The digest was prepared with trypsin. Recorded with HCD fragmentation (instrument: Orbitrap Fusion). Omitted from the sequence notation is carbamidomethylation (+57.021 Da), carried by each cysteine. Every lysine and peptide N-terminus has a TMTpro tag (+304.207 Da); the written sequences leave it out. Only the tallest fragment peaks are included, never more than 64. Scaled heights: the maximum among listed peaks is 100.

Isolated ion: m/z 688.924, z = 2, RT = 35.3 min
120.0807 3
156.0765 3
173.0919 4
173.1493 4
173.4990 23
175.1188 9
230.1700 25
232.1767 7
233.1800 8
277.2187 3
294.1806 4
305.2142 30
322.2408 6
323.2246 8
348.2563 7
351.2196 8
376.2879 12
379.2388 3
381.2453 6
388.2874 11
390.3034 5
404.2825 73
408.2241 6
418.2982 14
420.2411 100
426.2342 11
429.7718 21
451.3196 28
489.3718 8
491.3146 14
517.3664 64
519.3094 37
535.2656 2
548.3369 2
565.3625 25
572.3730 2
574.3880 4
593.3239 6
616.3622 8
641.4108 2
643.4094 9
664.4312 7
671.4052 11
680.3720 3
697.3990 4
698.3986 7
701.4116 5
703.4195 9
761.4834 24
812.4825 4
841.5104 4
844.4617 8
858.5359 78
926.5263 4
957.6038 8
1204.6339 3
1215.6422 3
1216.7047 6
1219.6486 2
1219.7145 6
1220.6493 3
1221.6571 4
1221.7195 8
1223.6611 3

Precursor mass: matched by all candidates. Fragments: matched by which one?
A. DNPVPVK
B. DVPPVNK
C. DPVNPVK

Answer: B
The number of matched b and y ions is 4 for A, 13 for B and 7 for C.

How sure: 99%
Peaks accounted for: 294.18 [int VPP]; 305.21 [cleaved tag]; 381.25 [y4²⁺]; 408.22 [int PPVN]; 420.24 [b1]; 429.77 [y5²⁺]; 451.32 [y1]; 491.31 [a2]; 519.31 [b2]; 548.34 [y2-NH3]; 565.36 [y2]; 616.36 [b3]; 664.43 [y3]; 761.48 [y4]; 812.48 [b5]; 841.51 [y5-NH3]; 858.54 [y5]; 926.53 [b6]; 957.60 [y6]